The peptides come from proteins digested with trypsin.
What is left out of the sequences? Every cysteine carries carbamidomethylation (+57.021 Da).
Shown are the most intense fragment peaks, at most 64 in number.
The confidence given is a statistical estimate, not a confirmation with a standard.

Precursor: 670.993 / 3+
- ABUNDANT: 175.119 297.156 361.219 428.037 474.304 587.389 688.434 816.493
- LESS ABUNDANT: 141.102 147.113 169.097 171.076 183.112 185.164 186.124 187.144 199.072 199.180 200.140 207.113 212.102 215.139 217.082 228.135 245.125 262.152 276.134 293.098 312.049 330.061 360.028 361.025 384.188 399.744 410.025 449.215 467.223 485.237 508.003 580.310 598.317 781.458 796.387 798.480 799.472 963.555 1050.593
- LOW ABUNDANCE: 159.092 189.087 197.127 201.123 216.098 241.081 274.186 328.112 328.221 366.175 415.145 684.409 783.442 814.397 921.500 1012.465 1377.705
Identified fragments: 175.119 y1 +R, 921.500 y8, 228.135 b2 +NI, 200.140 a2
Match: NIVLCCAAGMSTSMLVQR
Probability correct: 60%
Neutral mass: 2009.957 Da